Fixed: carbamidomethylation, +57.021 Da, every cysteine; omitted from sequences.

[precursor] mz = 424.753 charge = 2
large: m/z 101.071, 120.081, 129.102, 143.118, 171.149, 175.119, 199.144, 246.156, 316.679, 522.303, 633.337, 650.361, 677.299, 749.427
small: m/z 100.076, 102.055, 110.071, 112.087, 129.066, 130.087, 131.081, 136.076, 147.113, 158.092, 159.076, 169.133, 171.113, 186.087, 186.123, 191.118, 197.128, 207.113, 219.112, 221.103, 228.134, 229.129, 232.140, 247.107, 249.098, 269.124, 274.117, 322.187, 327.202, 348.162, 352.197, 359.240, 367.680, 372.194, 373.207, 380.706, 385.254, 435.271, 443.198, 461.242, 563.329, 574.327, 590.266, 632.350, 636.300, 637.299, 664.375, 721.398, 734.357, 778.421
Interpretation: VVQYLAR [99%]
Formula: C39H65N11O10; Calculated mass: 847.4916 Da; Matched intensity: 51%; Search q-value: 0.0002; Order not fixed by the main ion series: none
Explained peaks:
175.119	y1
246.156	y2
359.240	y3
522.303	y4
650.361	y5
749.427	y6
199.144	b2
327.202	b3
158.092	y1-NH3
229.129	y2-NH3
633.337	y5-NH3
171.149	a2
228.134	internal VQ
101.071	immonium Q
112.087	immonium R-NH3
136.076	immonium Y
Probably mixed in: AGGTQLFR (2+, m/z 425.23): b2 129.066, b3 186.087, y2 322.187, y3 435.271, y4 563.329, y5 664.375, y6 721.398, y7 778.421

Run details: Origin (species): Marchantia polymorpha. Sample conditions: run type: fraction series; material: thallus with rhizoids; pooled conditions: Tak-1, Tak-2, Mpfer-1, Mpmri-1; extract: strong cation exchange fractionation; fraction: SCX fraction 8. The protein sample was treated with trypsin for digestion. Mass spectrometer: Q Exactive Plus. Fragmentation method: HCD.